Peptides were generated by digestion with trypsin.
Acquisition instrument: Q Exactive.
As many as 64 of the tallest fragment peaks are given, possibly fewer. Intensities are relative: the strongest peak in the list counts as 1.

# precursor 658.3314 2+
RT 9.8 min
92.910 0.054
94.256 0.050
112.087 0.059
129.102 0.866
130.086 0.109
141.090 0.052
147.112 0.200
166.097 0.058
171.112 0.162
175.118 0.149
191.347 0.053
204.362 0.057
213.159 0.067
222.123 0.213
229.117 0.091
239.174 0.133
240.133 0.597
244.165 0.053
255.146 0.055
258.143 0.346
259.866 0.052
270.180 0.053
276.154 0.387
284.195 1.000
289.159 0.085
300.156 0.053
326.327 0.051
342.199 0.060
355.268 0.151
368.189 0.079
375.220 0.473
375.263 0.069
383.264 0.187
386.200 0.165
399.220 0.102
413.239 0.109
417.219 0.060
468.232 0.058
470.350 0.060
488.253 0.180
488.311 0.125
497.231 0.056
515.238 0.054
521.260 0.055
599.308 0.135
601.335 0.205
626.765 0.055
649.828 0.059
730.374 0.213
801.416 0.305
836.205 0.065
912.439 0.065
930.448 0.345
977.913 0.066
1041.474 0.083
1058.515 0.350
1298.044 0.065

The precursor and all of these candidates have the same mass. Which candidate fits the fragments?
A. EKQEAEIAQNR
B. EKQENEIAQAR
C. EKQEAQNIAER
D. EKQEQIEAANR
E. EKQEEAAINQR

A = EKQEAEIAQNR. Counting the matched b and y ions gives 12 for A, 7 for B, 8 for C, 8 for D and 9 for E.

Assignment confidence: very strong
Explained peaks:
175.118	y1 +R
289.159	y2 +N
417.219	y3 +Q
488.253	y4 +A
601.335	y5 +I
730.374	y6 +E
801.416	y7 +A
930.448	y8 +E
1058.515	y9 +Q
258.143	b2 +EK
386.200	b3 +Q
515.238	b4 +E
912.439	y8-H2O
1041.474	y9-NH3
240.133	b2-H2O
368.189	b3-H2O
497.231	b4-H2O
649.828	precursor-NH3^2+
112.087	imm. R-NH3